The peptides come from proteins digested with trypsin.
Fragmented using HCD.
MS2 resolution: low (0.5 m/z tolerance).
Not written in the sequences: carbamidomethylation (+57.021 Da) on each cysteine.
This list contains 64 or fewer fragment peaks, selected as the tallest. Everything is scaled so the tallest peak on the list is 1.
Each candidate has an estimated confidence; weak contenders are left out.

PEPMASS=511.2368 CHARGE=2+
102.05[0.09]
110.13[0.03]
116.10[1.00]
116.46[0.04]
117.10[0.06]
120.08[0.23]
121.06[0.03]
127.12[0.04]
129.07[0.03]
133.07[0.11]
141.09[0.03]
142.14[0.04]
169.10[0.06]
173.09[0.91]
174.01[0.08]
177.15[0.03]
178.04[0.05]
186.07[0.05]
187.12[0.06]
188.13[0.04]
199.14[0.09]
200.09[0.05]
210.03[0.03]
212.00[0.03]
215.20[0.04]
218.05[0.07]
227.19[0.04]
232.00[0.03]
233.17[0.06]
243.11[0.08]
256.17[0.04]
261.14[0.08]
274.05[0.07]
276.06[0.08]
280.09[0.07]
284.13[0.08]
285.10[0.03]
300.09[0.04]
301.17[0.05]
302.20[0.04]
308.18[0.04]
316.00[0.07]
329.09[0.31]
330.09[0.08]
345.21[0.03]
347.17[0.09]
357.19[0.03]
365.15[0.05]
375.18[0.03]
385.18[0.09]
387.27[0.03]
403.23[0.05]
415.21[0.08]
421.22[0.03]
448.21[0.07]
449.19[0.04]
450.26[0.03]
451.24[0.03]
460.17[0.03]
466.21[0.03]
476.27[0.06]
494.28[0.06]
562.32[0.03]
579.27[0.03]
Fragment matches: 116.10 y1 | 173.09 y2 | 329.09 b3-18 | 120.08 F immonium | 347.17 b3 | 102.05 a1 | 284.13 y3-18 | 415.21 y4 | 476.27 b4-18 | 169.10 b2-18 | 187.12 b2 | 494.28 b4 | 302.20 y3
Top hit: EGCFLLEGP (confidence 0.99)
Molecular formula: C45H68N10O15S | Monoisotopic mass: 1020.4586 Da | Observed mass: 1020.459 Da | Specificity: one end was not made by the enzyme | Order not fixed by the main ion series: E1-G2